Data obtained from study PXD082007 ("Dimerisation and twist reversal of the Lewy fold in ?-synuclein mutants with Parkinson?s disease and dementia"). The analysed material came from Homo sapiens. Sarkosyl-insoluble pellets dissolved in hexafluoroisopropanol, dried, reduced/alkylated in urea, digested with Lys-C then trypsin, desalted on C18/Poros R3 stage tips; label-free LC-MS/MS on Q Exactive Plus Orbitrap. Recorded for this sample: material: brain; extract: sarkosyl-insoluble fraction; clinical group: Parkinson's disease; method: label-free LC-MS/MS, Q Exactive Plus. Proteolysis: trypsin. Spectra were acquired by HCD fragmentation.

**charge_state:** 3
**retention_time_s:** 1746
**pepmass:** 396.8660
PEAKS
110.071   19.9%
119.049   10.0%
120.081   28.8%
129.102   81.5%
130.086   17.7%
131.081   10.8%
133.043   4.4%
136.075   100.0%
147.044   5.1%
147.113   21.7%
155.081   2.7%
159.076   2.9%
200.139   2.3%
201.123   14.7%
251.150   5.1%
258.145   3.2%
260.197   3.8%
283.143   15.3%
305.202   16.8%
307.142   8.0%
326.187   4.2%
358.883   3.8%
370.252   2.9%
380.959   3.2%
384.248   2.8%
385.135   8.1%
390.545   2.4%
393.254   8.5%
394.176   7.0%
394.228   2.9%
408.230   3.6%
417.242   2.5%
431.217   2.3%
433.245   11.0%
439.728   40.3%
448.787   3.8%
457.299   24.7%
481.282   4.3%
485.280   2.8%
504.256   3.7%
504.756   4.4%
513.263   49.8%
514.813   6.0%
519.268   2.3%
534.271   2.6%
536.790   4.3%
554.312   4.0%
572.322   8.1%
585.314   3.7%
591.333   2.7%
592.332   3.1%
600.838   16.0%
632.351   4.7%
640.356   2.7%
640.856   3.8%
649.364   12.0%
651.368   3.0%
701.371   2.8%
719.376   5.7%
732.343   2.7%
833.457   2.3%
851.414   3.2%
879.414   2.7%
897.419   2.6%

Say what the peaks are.
120.081 = imm F; 129.102 = y1-H2O; 130.086 = y1-NH3; 133.043 = imm C(cam); 136.075 = imm Y; 147.113 = y1; 201.123 = internal LS; 283.143 = a2; 307.142 = y2; 394.176 = y3; 431.217 = y7-NH3++; 439.728 = y7++; 485.280 = internal SRQL; 504.256 = y8-H2O++; 504.756 = y8-H2O++ iso1; 513.263 = y8++; 519.268 = internal FSRQ

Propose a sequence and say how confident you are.
YFSRQLSC(+57.02)K
Assignment confidence: very strong
Alternatives: none found

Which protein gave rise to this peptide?
Kinase suppressor of Ras 2 (KSR2, Q6VAB6), residues 66 to 74.

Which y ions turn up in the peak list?
y1, y2, y3, y7 and y8.